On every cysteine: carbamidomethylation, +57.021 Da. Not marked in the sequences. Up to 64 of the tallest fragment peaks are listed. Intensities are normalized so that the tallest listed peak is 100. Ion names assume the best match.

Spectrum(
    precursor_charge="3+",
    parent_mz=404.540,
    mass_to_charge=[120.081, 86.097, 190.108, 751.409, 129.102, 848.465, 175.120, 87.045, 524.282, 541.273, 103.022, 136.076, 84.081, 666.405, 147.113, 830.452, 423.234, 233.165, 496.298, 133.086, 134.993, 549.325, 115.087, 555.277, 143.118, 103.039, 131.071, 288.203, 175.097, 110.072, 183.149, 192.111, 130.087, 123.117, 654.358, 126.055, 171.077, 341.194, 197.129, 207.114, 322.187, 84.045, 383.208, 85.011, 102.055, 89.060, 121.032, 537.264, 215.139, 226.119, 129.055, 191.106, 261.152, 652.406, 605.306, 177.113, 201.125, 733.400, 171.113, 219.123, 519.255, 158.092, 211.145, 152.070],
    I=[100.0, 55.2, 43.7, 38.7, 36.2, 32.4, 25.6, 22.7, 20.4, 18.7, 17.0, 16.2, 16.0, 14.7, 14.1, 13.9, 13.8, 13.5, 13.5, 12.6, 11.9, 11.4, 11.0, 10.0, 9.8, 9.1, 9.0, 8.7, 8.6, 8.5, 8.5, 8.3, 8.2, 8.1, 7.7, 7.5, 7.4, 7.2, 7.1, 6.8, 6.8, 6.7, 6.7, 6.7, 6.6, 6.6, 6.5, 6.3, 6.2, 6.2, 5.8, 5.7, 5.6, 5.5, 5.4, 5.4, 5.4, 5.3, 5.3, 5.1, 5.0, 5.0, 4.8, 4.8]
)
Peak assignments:
147.113  y1
341.194  y3
541.273  y5
654.358  y6
751.409  y7
848.465  y8
129.102  y1-18
130.087  y1-17
733.400  y7-18
830.452  y8-18
102.055  a1
605.306  internal-PLAEGH
84.045  E-18 immonium
84.081  K-17 immonium
86.097  L/I immonium
110.072  H immonium
120.081  F immonium
Call: ESFPPLAEGHK
Confidence: confident
Elemental formula: C55H82N14O17
Monoisotopic mass: 1210.5982 Da
Explained intensity: 45%
Bonds covered: 6 of 10
From protein: Guanine nucleotide exchange factor SRM1 (SRM1, P21827)
Position in protein: 156-166
Precursor neutral mass: 1210.598 Da

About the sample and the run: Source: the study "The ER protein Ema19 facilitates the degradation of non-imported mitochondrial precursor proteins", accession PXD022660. The study's record names Chlamydomonas reinhardtii and Saccharomyces cerevisiae. Sample conditions: material: cell lysate; medium: full medium with 2% glucose; extract: GFP-Trap co-immunoprecipitation, on-bead tryptic digest. The peptides come from proteins digested with trypsin. Instrument used: Q Exactive HF. Fragment m/z values are singly charged equivalents where a charge could be assigned, and as recorded otherwise.